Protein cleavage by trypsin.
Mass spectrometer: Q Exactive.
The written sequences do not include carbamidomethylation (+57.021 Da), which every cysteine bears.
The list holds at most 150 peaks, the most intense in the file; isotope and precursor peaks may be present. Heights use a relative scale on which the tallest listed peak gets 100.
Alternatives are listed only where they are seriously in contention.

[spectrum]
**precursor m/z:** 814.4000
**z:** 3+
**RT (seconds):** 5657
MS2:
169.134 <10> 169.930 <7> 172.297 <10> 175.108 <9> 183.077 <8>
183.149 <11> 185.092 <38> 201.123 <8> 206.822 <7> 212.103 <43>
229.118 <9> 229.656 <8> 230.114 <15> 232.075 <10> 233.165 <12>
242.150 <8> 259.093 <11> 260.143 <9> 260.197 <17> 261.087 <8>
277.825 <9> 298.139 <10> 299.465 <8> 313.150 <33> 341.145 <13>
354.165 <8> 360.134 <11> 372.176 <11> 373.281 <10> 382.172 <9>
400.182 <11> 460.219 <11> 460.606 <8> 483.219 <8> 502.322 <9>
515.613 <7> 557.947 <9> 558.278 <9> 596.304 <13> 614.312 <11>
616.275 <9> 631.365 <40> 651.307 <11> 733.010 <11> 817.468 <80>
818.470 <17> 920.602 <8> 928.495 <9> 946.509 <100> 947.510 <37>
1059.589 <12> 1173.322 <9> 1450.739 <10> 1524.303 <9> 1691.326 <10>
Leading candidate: GATTSTLCAQYNNLESVEELLK
Probability: 90%
Not ruled out: none close
Chemical formula: C103H169N27O39S
Precursor error: -0.4 ppm
Matched intensity: 62%
Cleavages seen: 9 of 21
Residues whose order the peaks leave open: G1-T3, T4-Q10, Y11-N13, S16-V17, L21-K22
What each peak is: 946.509 y8+, 817.468 y7+, 212.103 b3-H2O+, 631.365 y5+, 947.510 y8+ iso1, 313.150 b4-H2O+, 260.197 y2+, 818.470 y7+ iso1, 230.114 b3+, 1059.589 y9+, 360.134 int CAQ, 614.312 b7-H2O+, 259.093 int EE, 372.176 int EEL, 400.182 b5-H2O+, 373.281 y3+, 232.075 int CA, 1450.739 y12+, 928.495 y8-H2O+, 229.118 int VE, 502.322 y4+, 201.123 int VE-CO, 354.165 int EEL-H2O